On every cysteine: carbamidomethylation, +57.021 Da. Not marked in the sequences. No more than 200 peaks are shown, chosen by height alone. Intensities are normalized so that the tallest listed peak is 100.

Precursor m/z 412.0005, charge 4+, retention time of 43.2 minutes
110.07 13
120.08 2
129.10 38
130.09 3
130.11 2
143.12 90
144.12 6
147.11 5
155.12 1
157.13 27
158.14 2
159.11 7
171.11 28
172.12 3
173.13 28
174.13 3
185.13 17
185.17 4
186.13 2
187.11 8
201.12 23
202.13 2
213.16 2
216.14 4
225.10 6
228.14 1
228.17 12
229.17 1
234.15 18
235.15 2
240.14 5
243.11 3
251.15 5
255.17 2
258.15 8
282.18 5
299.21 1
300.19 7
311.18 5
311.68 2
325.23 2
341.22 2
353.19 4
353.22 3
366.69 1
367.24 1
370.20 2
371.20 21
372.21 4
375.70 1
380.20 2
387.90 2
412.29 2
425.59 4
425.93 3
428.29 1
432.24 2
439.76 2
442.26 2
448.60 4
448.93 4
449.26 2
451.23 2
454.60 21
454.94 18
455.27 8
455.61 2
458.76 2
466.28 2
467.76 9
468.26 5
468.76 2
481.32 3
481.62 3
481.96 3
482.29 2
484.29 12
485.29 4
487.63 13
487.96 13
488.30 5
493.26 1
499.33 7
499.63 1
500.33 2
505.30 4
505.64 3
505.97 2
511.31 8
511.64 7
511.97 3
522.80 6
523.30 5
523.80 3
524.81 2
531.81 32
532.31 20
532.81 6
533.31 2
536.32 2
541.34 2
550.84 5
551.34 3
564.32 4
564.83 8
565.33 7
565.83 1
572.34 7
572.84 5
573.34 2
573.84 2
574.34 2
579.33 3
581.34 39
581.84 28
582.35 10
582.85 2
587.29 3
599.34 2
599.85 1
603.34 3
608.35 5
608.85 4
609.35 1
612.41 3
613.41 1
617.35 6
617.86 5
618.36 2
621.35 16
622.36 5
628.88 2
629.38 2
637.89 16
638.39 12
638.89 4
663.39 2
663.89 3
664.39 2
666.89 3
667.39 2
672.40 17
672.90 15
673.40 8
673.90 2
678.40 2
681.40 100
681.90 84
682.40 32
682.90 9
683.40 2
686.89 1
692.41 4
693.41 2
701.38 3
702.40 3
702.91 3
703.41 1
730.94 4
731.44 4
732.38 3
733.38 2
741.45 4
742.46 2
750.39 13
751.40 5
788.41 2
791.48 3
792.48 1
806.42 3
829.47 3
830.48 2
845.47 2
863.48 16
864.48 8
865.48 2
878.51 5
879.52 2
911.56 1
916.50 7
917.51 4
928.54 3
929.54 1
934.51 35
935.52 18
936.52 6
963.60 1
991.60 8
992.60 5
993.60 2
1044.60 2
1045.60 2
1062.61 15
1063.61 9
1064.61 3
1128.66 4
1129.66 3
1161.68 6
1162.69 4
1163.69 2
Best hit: IAVSIVKALEHLHSK (confidence 0.99)
Monoisotopic mass: 1643.9723 Da | Error: +0.4 ppm | Share of listed intensity explained: 80% | Protein: Dual specificity mitogen-activated protein kinase kinase 6 (MAP2K6, P52564) | Residues: 158-172 | Species: Homo sapiens | Measured neutral mass: 1643.973 Da | Order taken from the database: S4-I5
Peaks accounted for:
y(1): 147.11
y(2): 234.15
y(3): 371.20
y(4): 484.29
y(5): 621.35
y(5)²⁺: 311.18
y(6): 750.39
y(6)²⁺: 375.70
y(7): 863.48
y(7)²⁺: 432.24
y(8): 934.51
y(8)²⁺: 467.76
y(9): 1062.61
y(9)²⁺: 531.81
y(10)²⁺: 581.34
y(10)³⁺: 387.90
y(12)²⁺: 681.40
y(12)³⁺: 454.60
y(13)²⁺: 730.94
y(13)³⁺: 487.63
y(14)³⁺: 511.31
b(2): 185.13
y(1)-H2O: 129.10
y(1)-NH3: 130.09
y(2)-H2O: 216.14
y(3)-H2O: 353.19
y(4)-H2O: 466.28
y(5)-H2O: 603.34
y(6)-H2O: 732.38
y(6)-H2O²⁺: 366.69
y(7)-H2O: 845.47
y(8)-H2O: 916.50
y(8)-H2O²⁺: 458.76
y(9)-H2O: 1044.60
y(9)-H2O²⁺: 522.80
y(12)-H2O²⁺: 672.40
b(4)-H2O: 353.22
a(2): 157.13
AV-CO internal: 143.12
VS-CO internal: 159.11
AV internal: 171.11
SI-CO internal: 173.13
IV-CO internal: 185.17
VS internal: 187.11
SI internal: 201.12
IV internal: 213.16
HS internal: 225.10
VK internal: 228.17
AVS-H2O internal: 240.14
HL internal: 251.15
AVS internal: 258.15
VSI-H2O internal: 282.18
VKA internal: 299.21
VSI internal: 300.19
LEH internal: 380.20
IVKA internal: 412.29
KALE internal: 442.26
ALEH internal: 451.23
Imm-H: 110.07
y(1)-H2O+i: 130.11
AV-CO internal+i: 144.12
a(2)+i: 158.14
AV internal+i: 172.12
SI-CO internal+i: 174.13
b(2)+i: 186.13
SI internal+i: 202.13
VK internal+i: 229.17
y(2)+i: 235.15
y(5)²⁺+i: 311.68
y(3)+i: 372.21
y(12)³⁺+i: 454.94
y(12)³⁺+2i: 455.27
y(12)³⁺+3i: 455.61
y(8)²⁺+i: 468.26
y(8)²⁺+2i: 468.76
y(4)+i: 485.29
y(13)³⁺+i: 487.96
y(13)³⁺+2i: 488.30
y(14)³⁺+i: 511.64
y(14)³⁺+2i: 511.97
y(9)-H2O²⁺+i: 523.30
y(9)-H2O²⁺+2i: 523.80
y(9)²⁺+i: 532.31
y(9)²⁺+2i: 532.81
y(9)²⁺+3i: 533.31
y(10)²⁺+i: 581.84
y(10)²⁺+2i: 582.35
y(10)²⁺+3i: 582.85
y(5)+i: 622.36
y(12)-H2O²⁺+i: 672.90
y(12)-H2O²⁺+2i: 673.40
y(12)-H2O²⁺+3i: 673.90
y(12)²⁺+i: 681.90
y(12)²⁺+2i: 682.40
y(12)²⁺+3i: 682.90
y(13)²⁺+i: 731.44
y(6)-H2O+i: 733.38
y(6)+i: 751.40
y(7)+i: 864.48
y(7)+2i: 865.48
y(8)-H2O+i: 917.51
y(8)+i: 935.52
y(8)+2i: 936.52
y(9)-H2O+i: 1045.60
y(9)+i: 1063.61
y(9)+2i: 1064.61

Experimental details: The analysed material came from Homo sapiens. Digest: trypsin. The spectra were recorded with HCD fragmentation.